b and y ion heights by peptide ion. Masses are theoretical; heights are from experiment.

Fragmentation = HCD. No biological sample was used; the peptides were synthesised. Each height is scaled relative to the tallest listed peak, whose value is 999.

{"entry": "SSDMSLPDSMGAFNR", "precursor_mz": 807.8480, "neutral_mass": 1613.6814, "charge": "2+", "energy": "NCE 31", "mz_values": [175.071, 175.119, 289.162, 290.098, 421.139, 436.230, 497.724, 507.267, 508.171, 554.266, 564.289, 621.255, 695.329, 782.361, 897.388, 994.441, 1107.525, 1194.557, 1325.598], "intensity_values": [16, 36, 13, 166, 20, 20, 36, 14, 33, 12, 56, 12, 25, 221, 44, 999, 106, 130, 13], "ann": ["b2+", "y1+", "y2+", "b3+", "b4+", "y3+", "y9++", "y4+", "b5+", "y10++", "y5+", "b6+", "y6+", "y7+", "y8+", "y9+", "y10+", "y11+", "y12+"]}

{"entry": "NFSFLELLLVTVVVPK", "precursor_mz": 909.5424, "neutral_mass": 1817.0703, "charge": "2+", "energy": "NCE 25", "mz_values": [244.166, 262.119, 343.234, 541.371, 642.419, 738.346, 741.487, 854.571, 964.514, 967.655, 1077.598, 1080.739, 1176.666, 1209.782, 1322.866, 1556.966], "intensity_values": [999, 554, 222, 139, 362, 190, 548, 769, 160, 595, 237, 469, 173, 584, 510, 239], "ann": ["y2+", "b2+", "y3+", "y5+", "y6+", "b6+", "y7+", "y8+", "b8+", "y9+", "b9+", "y10+", "b10+", "y11+", "y12+", "y14+"]}

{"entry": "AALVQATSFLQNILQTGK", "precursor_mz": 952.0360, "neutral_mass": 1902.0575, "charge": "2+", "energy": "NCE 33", "mz_values": [143.081, 147.113, 204.134, 256.166, 305.182, 355.234, 433.241, 546.325, 554.330, 659.409, 773.452, 901.510, 1014.594, 1161.663, 1248.695, 1349.742, 1420.779, 1548.838], "intensity_values": [113, 119, 118, 999, 403, 277, 212, 425, 114, 160, 319, 284, 288, 198, 484, 501, 541, 226], "ann": ["b2+", "y1+", "y2+", "b3+", "y3+", "b4+", "y4+", "y5+", "b6+", "y6+", "y7+", "y8+", "y9+", "y10+", "y11+", "y12+", "y13+", "y14+"]}

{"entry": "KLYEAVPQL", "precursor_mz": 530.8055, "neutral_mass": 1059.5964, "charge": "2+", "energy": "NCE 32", "mz_values": [132.102, 242.186, 260.160, 357.213, 401.229, 405.250, 456.282, 534.292, 605.329, 704.398, 801.451, 929.509], "intensity_values": [145, 18, 91, 631, 5, 46, 18, 57, 241, 999, 69, 94], "ann": ["y1+", "b2+", "y2+", "y3+", "b7++", "b3+", "y4+", "b4+", "b5+", "b6+", "b7+", "b8+"]}

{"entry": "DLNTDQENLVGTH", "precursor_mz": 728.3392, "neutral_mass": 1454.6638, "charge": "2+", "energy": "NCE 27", "mz_values": [156.077, 229.118, 257.124, 314.146, 343.161, 413.214, 444.209, 526.298, 557.262, 559.236, 614.284, 640.341, 670.826, 687.294, 769.384, 816.337, 897.442, 930.380, 1012.469, 1043.464, 1113.517, 1142.532, 1227.560], "intensity_values": [462, 561, 98, 999, 282, 397, 222, 160, 37, 98, 226, 288, 37, 53, 351, 42, 301, 21, 568, 82, 435, 43, 212], "ann": ["y1+", "b2+", "y2+", "y3+", "b3+", "y4+", "b4+", "y5+", "y10++", "b5+", "y11++", "y6+", "y12++", "b6+", "y7+", "b7+", "y8+", "b8+", "y9+", "b9+", "y10+", "b10+", "y11+"]}